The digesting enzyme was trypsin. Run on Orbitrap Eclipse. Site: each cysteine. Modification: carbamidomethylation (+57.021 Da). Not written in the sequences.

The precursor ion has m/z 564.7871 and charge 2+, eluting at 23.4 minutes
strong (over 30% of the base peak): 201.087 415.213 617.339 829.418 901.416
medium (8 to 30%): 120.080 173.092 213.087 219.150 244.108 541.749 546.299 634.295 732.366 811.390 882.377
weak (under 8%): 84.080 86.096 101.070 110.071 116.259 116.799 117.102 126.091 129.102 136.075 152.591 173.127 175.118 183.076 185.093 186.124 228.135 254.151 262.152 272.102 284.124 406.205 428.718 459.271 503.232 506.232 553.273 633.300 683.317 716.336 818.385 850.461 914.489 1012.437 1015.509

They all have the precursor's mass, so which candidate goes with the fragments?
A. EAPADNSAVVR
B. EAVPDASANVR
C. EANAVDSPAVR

The answer is B. The b and y ions that match come to 2 for A, 8 for B and 2 for C.

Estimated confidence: 99%
Explained peaks:
m/z 173.092: a2
m/z 175.118: y1
m/z 183.076: b2-H2O
m/z 185.093: int PD-CO
m/z 201.087: b2
m/z 213.087: int PD
m/z 284.124: int PDA
m/z 406.205: y8-H2O^2+
m/z 415.213: y8^2+
m/z 459.271: y4
m/z 546.299: y5
m/z 617.339: y6
m/z 732.366: y7
m/z 829.418: y8
Likely also present: VQGGAYGSSFR, 2+, precursor 564.78. Ions: b2 228.135, y5 553.273, b7 633.300, y6 716.336, y9 901.416